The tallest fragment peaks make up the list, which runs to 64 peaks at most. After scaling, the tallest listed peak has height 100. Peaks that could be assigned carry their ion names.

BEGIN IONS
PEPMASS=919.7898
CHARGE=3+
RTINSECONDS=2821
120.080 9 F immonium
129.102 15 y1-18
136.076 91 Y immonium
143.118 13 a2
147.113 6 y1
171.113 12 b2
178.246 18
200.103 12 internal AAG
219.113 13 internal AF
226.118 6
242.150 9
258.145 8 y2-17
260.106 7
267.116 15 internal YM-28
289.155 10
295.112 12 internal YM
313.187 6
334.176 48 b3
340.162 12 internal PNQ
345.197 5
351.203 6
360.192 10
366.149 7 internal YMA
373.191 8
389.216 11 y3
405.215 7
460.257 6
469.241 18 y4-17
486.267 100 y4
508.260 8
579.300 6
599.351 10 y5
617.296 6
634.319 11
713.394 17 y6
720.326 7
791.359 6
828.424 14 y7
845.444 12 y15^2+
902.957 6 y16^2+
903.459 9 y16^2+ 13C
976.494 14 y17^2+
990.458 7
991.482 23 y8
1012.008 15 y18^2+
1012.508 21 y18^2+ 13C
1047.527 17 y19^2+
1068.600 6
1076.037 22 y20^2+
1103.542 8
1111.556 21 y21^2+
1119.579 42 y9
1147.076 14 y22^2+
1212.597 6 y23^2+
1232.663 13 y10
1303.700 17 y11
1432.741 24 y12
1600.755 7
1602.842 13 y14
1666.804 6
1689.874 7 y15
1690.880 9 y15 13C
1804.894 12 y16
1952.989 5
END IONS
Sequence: GLYMAAGAAFDSGIEAIKYDNLPNQK
Estimated confidence: 0.99
Runners-up: none found
Modified residues: none
Elemental formula: C123H189N31O39S
Error: -0.1 ppm
Observed mass: 2756.348 Da
Order not shown by the fragments: G1-L2, G13-I14, N24-Q25

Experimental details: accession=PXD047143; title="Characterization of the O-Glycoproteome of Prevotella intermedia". The sample was sourced from Prevotella intermedia ATCC 25611 = DSM 20706. Sample details: strain: ATCC 25611. The digest was prepared with trypsin. Data acquired on Orbitrap Fusion Lumos.